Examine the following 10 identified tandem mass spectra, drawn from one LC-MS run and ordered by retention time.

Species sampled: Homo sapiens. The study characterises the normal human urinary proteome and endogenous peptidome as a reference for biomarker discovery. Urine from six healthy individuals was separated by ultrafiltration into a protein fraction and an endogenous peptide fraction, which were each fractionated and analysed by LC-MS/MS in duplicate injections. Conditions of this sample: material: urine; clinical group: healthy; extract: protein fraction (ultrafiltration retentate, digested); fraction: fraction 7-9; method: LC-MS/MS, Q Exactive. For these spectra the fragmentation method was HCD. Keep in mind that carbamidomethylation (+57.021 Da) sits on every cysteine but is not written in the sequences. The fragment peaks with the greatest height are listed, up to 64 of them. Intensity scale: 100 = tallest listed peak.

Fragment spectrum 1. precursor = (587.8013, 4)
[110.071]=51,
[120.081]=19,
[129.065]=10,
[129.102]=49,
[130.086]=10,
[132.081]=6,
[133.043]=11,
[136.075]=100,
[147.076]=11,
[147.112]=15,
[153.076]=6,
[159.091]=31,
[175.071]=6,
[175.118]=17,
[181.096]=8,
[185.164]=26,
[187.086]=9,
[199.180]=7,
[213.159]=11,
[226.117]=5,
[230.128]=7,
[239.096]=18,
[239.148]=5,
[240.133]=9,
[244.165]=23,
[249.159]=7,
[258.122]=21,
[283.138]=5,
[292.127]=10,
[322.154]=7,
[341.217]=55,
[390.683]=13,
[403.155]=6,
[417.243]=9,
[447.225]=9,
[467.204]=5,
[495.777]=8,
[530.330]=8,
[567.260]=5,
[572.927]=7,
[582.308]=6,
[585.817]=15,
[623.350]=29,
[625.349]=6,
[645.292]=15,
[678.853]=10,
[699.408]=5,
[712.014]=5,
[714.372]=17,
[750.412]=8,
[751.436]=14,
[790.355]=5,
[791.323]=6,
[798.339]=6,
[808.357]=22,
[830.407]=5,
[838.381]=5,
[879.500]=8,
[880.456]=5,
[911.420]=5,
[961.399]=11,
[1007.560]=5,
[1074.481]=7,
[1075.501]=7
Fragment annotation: 147.112 y1 +K; 244.165 y2 +P; 341.217 y3 +P; 623.350 y6 +PGQ; 751.436 y7 +K; 879.500 y8 +Q; 1007.560 y9 +Q; 585.817 y10^2 +Y; 678.853 y11^2 +W; 714.372 y12^2 +A; 175.071 b2 +SS; 403.155 b4 +NN; 645.292 b6 +KN; 808.357 b7 +Y; 129.102 y1-18; 130.086 y1-17; 791.323 b7-17; 147.076 a2; 226.117 int. QP; 230.128 int. AW-28; 258.122 int. AW; 283.138 int. PGQ; 292.127 int. YQ; 136.075 immonium Y; 159.091 immonium W
Leading candidate: SSNNKNYLAWYQQKPGQPPK
Est. probability: 99%
Bonds covered: 14 of 19 | Protein: Immunoglobulin kappa variable 4-1 (IGKV4-1, P06312)

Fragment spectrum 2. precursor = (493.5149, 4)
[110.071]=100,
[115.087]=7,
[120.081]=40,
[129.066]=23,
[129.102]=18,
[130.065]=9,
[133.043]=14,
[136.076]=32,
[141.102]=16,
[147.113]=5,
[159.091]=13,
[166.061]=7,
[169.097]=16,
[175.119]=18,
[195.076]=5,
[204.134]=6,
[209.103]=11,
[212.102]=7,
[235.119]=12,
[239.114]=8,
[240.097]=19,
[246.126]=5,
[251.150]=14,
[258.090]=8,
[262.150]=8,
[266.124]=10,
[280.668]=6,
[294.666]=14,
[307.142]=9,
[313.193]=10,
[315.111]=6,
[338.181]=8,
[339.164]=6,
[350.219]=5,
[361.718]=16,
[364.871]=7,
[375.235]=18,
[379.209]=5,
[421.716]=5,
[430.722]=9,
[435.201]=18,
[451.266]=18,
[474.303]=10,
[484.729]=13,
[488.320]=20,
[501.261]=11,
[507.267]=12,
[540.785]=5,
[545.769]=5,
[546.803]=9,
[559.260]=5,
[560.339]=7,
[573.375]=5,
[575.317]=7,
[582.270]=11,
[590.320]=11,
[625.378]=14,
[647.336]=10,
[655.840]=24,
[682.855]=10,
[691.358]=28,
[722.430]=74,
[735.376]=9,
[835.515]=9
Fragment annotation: 175.119 y1 +R; 262.150 y2 +S; 375.235 y3 +L; 488.320 y4 +L; 625.378 y5 +H; 313.193 y5^2; 722.430 y6 +P; 361.718 y6^2; 835.515 y7 +L; 546.803 y9^2 +PC; 364.871 y9^3; 575.317 y10^2 +G; 647.336 y12^2 +GS; 682.855 y13^2 +A; 501.261 y14^3 +H; 239.114 b2-18; 240.097 b2-17; 338.181 b3-18; 339.164 b3-17; 451.266 b4-18; 294.666 b5-18^2; 430.722 b9-18^2; 559.260 b11-18^2; 129.066 int. AG; 209.103 int. HA; 235.119 int. PH; 251.150 int. LH; 258.090 int. PC; 266.124 int. HAG; 315.111 int. GPC; 350.219 int. VLH; 379.209 int. LHAG; 110.071 immonium H; 133.043 immonium C(cam)
Leading candidate: QQVLHAGSGPCLPHLLSR isolated at M+1
Est. probability: 90%
Bonds covered: 12 of 17 | Protein: Alpha-2-antiplasmin (SERPINF2, P08697)

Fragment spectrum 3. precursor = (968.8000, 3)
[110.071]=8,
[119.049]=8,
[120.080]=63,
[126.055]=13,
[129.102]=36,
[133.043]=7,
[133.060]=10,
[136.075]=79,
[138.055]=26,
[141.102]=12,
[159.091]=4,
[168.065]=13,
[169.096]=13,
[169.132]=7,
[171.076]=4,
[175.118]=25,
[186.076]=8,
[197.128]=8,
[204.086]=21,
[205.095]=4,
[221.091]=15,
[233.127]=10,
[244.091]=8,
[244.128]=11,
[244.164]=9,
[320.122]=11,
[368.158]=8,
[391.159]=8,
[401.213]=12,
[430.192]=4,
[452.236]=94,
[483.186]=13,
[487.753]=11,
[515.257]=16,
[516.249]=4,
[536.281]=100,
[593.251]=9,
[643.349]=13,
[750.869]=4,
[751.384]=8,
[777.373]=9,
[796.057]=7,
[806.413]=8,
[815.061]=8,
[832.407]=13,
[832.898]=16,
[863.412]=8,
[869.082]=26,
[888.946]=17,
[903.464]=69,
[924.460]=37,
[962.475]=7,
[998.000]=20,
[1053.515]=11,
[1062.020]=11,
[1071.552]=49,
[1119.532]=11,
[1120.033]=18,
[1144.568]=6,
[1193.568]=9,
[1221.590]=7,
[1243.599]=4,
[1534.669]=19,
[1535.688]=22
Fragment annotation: 175.118 y1 +R; 401.213 y3 +PE; 515.257 y4 +N; 643.349 y5 +K; 806.413 y6 +Y; 903.464 y7 +P; 452.236 y7^2; 487.753 y8^2 +A; 1071.552 y9 +P; 536.281 y9^2; 1243.599 y11 +GD; 750.869 y13^2 +KE; 832.407 y14^2 +Y; 888.946 y15^2 +L; 924.460 y16^2 +A; 998.000 y17^2 +F; 1062.020 y18^2 +Q; 1119.532 y19^2 +D; 1221.590 y21^2 +GF; 869.082 y22^3 +Y; 1053.515 y18-17^2; 141.102 int. PA-28; 169.096 int. PA; 205.095 int. GF; 221.091 int. YG; 244.091 int. DQ; 320.122 int. GFD; 368.158 int. YGF; 391.159 int. FDQ; 430.192 int. KEGD; 483.186 int. YGFD; 120.080 immonium F; 136.075 immonium Y; 1120.033 y19^2 iso1
Leading candidate: [+42.0106]-TRYGFDQFALYKEGDPAPYKNPER
Est. probability: 99%
Bonds covered: 18 of 23 | Protein: Platelet glycoprotein VI (GP6, Q9HCN6)

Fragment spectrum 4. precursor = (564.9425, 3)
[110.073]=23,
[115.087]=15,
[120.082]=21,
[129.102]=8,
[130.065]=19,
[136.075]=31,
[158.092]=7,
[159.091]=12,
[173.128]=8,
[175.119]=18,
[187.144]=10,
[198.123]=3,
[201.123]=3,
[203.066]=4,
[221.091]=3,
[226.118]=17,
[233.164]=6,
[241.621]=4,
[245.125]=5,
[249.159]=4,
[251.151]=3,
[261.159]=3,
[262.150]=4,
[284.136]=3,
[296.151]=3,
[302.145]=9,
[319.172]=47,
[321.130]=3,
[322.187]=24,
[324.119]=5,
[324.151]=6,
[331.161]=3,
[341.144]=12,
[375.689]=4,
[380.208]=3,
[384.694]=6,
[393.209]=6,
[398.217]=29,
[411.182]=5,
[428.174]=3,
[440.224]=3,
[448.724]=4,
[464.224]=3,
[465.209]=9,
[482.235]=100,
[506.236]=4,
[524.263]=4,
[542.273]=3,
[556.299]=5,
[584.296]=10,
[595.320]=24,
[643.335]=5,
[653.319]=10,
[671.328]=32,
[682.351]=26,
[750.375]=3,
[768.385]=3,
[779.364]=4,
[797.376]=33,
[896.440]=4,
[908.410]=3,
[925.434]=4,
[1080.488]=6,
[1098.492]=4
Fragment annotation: 175.119 y1 +R; 262.150 y2 +S; 319.172 y3 +G; 482.235 y4 +Y; 241.621 y4^2; 595.320 y5 +L; 682.351 y6 +S; 797.376 y7 +D; 925.434 y8 +Q; 261.159 b2 +FL; 398.217 b3 +H; 584.296 b4 +W; 671.328 b5 +S; 768.385 b6 +P; 384.694 b6^2; 896.440 b7 +Q; 448.724 b7^2; 506.236 b8^2 +D; 1098.492 b9 +S; 158.092 y1-17; 245.125 y2-17; 302.145 y3-17; 464.224 y4-18; 465.209 y4-17; 779.364 y7-18; 908.410 y8-17; 380.208 b3-18; 653.319 b5-18; 750.375 b6-18; 375.689 b6-18^2; 1080.488 b9-18; 233.164 a2; 556.299 a4; 643.335 a5; 173.128 int. SL-28; 198.123 int. PQ-28; 201.123 int. SL; 203.066 int. DS; 221.091 int. YG; 226.118 int. PQ; 251.151 int. LH; 341.144 int. PQD; 428.174 int. SPQD; 524.263 int. LHWS; 110.073 immonium H; 120.082 immonium F; 136.075 immonium Y; 159.091 immonium W
Leading candidate: FLHWSPQDSLYGSR
Est. probability: 99%
Bonds covered: 12 of 13 | Protein: Glutaminyl-peptide cyclotransferase (QPCT, Q16769)

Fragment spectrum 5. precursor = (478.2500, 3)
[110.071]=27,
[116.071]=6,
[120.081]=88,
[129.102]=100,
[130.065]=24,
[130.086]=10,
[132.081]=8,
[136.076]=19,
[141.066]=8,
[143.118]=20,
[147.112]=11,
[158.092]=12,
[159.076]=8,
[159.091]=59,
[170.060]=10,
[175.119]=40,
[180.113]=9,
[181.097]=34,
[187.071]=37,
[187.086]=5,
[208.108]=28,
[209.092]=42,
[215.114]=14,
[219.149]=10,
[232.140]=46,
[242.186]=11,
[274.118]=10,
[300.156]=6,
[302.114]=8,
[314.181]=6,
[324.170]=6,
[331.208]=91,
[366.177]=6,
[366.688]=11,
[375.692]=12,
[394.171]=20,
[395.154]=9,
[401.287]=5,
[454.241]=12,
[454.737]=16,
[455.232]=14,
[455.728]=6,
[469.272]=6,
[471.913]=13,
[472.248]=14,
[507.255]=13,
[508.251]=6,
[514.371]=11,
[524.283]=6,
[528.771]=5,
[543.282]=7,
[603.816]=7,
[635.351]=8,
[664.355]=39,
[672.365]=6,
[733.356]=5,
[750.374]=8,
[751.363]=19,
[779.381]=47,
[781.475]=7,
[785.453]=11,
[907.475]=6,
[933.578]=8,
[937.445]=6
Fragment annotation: 175.119 y1 +R; 232.140 y2 +G; 331.208 y3 +V; 664.355 y5 +WF; 779.381 y6 +D; 907.475 y7 +K; 454.241 y7^2; 603.816 y10^2 +GEL; 158.092 y1-17; 215.114 y2-17; 314.181 y3-17; 324.170 y5-17^2; 208.108 b2-18; 209.092 b2-17; 394.171 b4-18; 395.154 b4-17; 507.255 b5-18; 635.351 b6-18; 750.374 b7-18; 751.363 b7-17; 375.692 b7-18^2; 937.445 b8-17; 471.913 parent-18^3; 159.076 int. GE-28; 187.071 int. GE; 242.186 int. LK; 274.118 int. DW-28; 300.156 int. GEL; 302.114 int. DW; 120.081 immonium F; 159.091 immonium W; 472.248 parent-18^3 iso1
Leading candidate: QPGELKDWFVGR isolated at M+1
Est. probability: 90%
Bonds covered: 7 of 11 | Protein: Carboxypeptidase E (CPE, P16870)

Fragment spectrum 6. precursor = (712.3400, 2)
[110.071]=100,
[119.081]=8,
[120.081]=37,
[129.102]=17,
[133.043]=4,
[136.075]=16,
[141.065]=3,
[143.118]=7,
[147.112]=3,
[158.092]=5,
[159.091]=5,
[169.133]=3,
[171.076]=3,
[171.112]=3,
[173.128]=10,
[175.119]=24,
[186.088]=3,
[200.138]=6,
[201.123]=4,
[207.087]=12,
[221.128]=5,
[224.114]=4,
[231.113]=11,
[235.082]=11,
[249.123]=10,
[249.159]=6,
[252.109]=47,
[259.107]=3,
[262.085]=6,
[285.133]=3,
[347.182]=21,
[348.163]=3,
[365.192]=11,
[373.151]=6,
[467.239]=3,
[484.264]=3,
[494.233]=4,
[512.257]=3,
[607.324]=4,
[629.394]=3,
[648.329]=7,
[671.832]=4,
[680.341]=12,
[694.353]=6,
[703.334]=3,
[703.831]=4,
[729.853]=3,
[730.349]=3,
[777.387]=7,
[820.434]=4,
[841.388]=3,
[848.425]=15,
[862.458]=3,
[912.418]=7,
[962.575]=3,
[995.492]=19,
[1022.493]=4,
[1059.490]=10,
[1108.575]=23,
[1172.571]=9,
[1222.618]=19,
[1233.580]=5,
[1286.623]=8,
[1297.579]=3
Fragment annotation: 175.119 y1 +R; 494.233 y4 +FGD; 607.324 y5 +L; 694.353 y6 +S; 841.388 y7 +M[+15.9949]; 912.418 y8 +A; 1059.490 y9 +F; 1172.571 y10 +L; 1286.623 y11 +N; 252.109 b2 +HN; 365.192 b3 +L; 512.257 b4 +F; 158.092 y1-17; 777.387 y7-64; 848.425 y8-64; 995.492 y9-64; 1108.575 y10-64; 1222.618 y11-64; 235.082 b2-17; 347.182 b3-18; 348.163 b3-17; 224.114 a2; 484.264 a4; 680.341 parent-64^2; 703.334 parent-18^2; 703.831 parent-17^2; 173.128 int. SL-28; 201.123 int. SL; 110.071 immonium H; 120.081 immonium F
Leading candidate: HNLFAM[+15.9949]SLFGDR
Est. probability: 99%
Bonds covered: 9 of 11 | Protein: Pro-epidermal growth factor (EGF, P01133)

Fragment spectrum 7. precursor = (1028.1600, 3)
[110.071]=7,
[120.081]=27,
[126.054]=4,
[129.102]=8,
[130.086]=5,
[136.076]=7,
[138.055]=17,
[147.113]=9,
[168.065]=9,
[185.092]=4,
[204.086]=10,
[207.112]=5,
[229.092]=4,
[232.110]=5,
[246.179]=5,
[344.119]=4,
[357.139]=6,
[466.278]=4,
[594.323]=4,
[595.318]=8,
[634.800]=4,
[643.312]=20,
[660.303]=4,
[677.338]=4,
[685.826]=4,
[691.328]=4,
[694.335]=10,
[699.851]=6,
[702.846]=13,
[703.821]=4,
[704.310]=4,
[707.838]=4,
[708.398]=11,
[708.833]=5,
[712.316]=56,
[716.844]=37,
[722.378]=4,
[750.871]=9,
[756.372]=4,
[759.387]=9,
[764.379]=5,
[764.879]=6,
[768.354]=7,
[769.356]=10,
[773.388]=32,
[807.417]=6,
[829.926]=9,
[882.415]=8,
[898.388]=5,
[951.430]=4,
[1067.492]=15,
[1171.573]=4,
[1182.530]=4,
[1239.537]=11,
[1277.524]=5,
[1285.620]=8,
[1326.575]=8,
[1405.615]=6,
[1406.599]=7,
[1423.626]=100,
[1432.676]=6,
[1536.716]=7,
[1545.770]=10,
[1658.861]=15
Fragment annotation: 147.113 y1 +K; 246.179 y2 +V; 594.323 y5 +NSF; 722.378 y6 +Q; 882.415 y7 +C; 1067.492 y9 +GQ; 1182.530 y10 +D; 1239.537 y11 +G; 1326.575 y12 +S; 1423.626 y13 +P; 712.316 y13^2; 1536.716 y14 +I; 466.278 b4; 595.318 b5 +E; 708.398 b6 +I; 1171.573 b10; 1285.620 b11 +N; 643.312 b11^2; 1432.676 b12 +F; 716.844 b12^2; 1545.770 b13 +L; 773.388 b13^2; 1658.861 b14 +I; 829.926 b14^2; 129.102 y1-18; 130.086 y1-17; 1405.615 y13-18; 1406.599 y13-17; 634.800 b11-17^2; 707.838 b12-18^2; 764.379 b13-18^2; 764.879 b13-17^2; 185.092 int. PS; 229.092 int. NN; 344.119 int. DNN; 357.139 int. PSGD; 110.071 immonium H; 120.081 immonium F
Leading candidate: SKHLEISFDNNFLIPSGDGQCQNSFVK isolated at M+1
Est. probability: 90%
Bonds covered: 17 of 26 | Protein: Cubilin (CUBN, O60494)

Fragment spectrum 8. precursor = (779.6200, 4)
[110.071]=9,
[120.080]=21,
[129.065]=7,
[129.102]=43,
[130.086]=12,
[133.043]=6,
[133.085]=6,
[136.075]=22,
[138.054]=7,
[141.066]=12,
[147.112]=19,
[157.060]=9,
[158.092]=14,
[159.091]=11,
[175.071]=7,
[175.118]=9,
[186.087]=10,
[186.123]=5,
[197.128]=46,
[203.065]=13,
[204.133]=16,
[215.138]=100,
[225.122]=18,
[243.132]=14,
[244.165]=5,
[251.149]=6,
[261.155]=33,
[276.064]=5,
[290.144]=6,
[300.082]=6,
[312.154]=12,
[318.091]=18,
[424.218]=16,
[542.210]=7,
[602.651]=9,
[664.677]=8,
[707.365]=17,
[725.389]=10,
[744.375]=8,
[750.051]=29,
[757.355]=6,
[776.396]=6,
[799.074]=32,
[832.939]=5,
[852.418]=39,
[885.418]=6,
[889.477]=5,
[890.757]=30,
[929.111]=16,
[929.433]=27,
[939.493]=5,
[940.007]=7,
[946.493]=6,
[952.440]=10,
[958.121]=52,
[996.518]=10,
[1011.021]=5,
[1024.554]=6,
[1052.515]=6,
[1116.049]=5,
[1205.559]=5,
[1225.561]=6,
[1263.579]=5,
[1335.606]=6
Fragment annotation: 147.112 y1 +K; 204.133 y2 +G; 261.155 y3 +G; 424.218 y4 +Y; 757.355 y7 +TTM; 602.651 y16^3; 996.518 y17^2 +W; 664.677 y17^3; 707.365 y18^3 +Q; 750.051 y19^3 +Q; 799.074 y20^3 +F; 852.418 y21^3 +C; 890.757 y22^3 +D; 929.111 y23^3 +D; 958.121 y24^3 +S; 243.132 b2 +EL; 129.102 y1-18; 130.086 y1-17; 186.123 y2-18; 1116.049 y19-17^2; 225.122 b2-18; 312.154 b3-18; 542.210 b5-18; 215.138 a2; 175.071 int. SD-28; 203.065 int. SD; 276.064 int. DC; 300.082 int. SDD-18; 318.091 int. SDD; 120.080 immonium F; 133.043 immonium C(cam); 136.075 immonium Y; 159.091 immonium W
Leading candidate: ELSDDCFQQWGVRPRPSWITTMYGGK isolated at M+1
Est. probability: 90%
Bonds covered: 14 of 25 | Protein: Lysosomal Pro-X carboxypeptidase (PRCP, P42785)

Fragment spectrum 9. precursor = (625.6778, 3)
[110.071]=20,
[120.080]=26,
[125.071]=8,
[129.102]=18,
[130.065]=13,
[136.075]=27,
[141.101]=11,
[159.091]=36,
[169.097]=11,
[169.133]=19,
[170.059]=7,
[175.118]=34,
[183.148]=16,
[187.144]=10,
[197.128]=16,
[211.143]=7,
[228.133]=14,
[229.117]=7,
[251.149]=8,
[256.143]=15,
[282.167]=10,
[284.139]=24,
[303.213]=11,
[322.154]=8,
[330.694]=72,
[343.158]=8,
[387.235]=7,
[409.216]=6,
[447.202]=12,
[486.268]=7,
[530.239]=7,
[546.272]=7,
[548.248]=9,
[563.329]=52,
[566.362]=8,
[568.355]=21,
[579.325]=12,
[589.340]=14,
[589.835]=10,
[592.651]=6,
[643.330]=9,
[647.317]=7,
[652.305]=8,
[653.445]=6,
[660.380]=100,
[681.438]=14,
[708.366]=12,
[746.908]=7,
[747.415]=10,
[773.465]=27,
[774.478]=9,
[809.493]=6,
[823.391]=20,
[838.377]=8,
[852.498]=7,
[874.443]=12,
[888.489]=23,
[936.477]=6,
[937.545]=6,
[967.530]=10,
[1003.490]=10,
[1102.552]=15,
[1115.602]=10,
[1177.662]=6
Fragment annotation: 175.118 y1 +R; 303.213 y2 +K; 563.329 y4 +PY; 282.167 y4^2; 660.380 y5 +P; 330.694 y5^2; 773.465 y6 +L; 387.235 y6^2; 888.489 y7 +D; 746.908 y12^2; 592.651 y14^3 +PW; 197.128 b2 +VP; 546.272 b4 +WY; 647.317 b5 +T; 874.443 b7 +IN; 1102.552 b9 +LD; 169.133 a2; 183.148 int. LP-28; 211.143 int. LP; 228.133 int. IN; 229.117 int. LD; 256.143 int. PW-28; 284.139 int. PW; 343.158 int. NLD; 447.202 int. PWY; 486.268 int. PPYK; 548.248 int. PWYT; 136.075 immonium Y; 159.091 immonium W; 747.415 y12^2 iso1
Leading candidate: VPWYTINLDLPPYKR
Est. probability: 99%
Bonds covered: 12 of 14 | Protein: Acid ceramidase (ASAH1, Q13510)
Apparently also in the isolation window: IHSEGQWVTLPAPLDTINVHLR (4+), giving 251.149 b2; 652.305 b6; 838.377 b7; 852.498 y7; 967.530 y8; 1177.662 y10

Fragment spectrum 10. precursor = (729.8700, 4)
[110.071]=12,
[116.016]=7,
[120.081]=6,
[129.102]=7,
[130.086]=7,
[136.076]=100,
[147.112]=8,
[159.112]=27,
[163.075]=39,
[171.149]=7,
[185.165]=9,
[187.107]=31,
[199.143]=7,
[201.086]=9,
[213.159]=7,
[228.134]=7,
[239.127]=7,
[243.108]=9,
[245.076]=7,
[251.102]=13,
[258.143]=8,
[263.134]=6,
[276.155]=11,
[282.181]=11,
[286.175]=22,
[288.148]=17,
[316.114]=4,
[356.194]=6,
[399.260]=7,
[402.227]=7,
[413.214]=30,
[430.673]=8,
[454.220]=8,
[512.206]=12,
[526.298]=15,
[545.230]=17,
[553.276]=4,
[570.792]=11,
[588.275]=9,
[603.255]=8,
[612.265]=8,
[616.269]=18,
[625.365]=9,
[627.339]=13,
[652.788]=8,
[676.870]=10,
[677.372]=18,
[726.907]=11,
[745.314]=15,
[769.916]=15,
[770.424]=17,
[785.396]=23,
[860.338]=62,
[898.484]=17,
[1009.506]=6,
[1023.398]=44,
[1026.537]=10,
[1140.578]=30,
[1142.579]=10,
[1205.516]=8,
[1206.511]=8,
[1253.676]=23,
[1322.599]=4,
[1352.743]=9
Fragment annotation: 147.112 y1 +K; 276.155 y2 +E; 413.214 y3 +H; 526.298 y4 +L; 625.365 y5 +V; 785.396 y6 +C; 898.484 y7 +L; 1026.537 y8 +Q; 1140.578 y9 +N; 570.792 y9^2; 1253.676 y10 +L; 1352.743 y11 +V; 676.870 y11^2; 769.916 y13^2 +SV; 627.339 b5; 129.102 y1-18; 130.086 y1-17; 258.143 y2-18; 1009.506 y8-17; 286.175 int. SVV; 316.114 int. AED; 356.194 int. LNQ; 399.260 int. LSVV; 545.230 int. RMPC; 110.071 immonium H; 136.076 immonium Y; 770.424 y13^2 iso1
Leading candidate: [+43.0058]-AKRMPCAEDYLSVVLNQLCVLHEK
Est. probability: 98%
Bonds covered: 13 of 23 | Protein: Albumin (ALB, P02768)